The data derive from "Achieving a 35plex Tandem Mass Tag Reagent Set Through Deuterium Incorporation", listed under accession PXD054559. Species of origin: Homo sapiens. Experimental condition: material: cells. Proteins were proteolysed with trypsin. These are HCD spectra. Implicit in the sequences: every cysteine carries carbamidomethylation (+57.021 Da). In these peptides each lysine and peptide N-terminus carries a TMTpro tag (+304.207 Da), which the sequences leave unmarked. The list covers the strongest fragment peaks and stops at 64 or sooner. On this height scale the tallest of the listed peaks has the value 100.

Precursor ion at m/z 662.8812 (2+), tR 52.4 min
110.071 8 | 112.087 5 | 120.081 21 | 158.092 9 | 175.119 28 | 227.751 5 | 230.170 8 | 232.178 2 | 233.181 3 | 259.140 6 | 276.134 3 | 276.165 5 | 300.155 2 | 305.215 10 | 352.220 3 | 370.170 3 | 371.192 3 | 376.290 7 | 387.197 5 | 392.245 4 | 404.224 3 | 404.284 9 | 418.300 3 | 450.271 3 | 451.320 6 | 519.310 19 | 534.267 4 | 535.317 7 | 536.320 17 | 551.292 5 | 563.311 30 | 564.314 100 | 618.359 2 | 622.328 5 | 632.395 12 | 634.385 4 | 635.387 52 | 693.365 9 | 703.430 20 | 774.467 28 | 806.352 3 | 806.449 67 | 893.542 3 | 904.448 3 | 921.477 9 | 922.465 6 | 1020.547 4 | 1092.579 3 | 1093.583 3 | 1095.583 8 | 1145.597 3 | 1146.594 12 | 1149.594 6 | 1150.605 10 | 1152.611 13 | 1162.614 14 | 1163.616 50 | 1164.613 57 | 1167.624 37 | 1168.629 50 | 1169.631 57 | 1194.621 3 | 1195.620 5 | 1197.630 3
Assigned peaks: y1 +R = 175.119 | y2 +T = 276.165 | y3 +Q = 404.224 | y4 +F = 551.292 | y5 +A = 622.328 | y6 +A = 693.365 | y7 +L = 806.449 | y8 +D = 921.477 | b1 +V = 404.284 | b2 +D = 519.310 | b3 +L = 632.395 | b4 +A = 703.430 | b5 +A = 774.467 | y1-NH3 = 158.092 | y2-NH3 = 259.140 | y3-NH3 = 387.197 | y4-NH3 = 534.267 | y8-NH3 = 904.448 | a1 = 376.290 | int. DLA = 300.155 | int. DLAA = 371.192 | imm(R-NH3) = 112.087 | imm(F) = 120.081 | whole tag = 305.215
Possible peptides:
- VDLAAFQTR: confident
Modifications: only the fixed ones
Mass error: +0.5 ppm
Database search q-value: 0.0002
Organism: Homo sapiens
Precursor neutral mass: 1323.748 Da